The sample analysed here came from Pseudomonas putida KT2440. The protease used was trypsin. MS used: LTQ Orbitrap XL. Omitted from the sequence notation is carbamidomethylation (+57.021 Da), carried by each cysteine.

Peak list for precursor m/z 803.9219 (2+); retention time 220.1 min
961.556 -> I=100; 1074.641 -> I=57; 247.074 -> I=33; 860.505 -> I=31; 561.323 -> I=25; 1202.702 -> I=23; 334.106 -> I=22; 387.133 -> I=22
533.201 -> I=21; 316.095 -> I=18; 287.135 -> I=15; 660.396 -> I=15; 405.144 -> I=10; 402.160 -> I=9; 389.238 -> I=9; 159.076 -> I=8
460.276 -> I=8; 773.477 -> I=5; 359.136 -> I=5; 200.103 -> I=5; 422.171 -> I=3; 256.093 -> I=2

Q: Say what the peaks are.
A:
ion	m/z
int SA	159.076
int AQ	200.103
b2	247.074
int SAQ	287.135
b3-H2O	316.095
b3	334.106
b4-H2O	387.133
y3	389.238
int DSAQ	402.160
b4	405.144
y4	460.276
b5	533.201
y5	561.323
y6	660.396
y7	773.477
y8	860.505
y9	961.556
y10	1074.641
y11	1202.702

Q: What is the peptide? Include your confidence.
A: MDSAQITSLVTALEK
Est. probability: 99%

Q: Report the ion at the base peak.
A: m/z: 961.556 | Ion: y9 | Description: the last 9 residues (TSLVTALEK), charge 1+

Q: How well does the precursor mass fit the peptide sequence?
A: By calculation the m/z is 803.9215, which means an error of +0.5 ppm.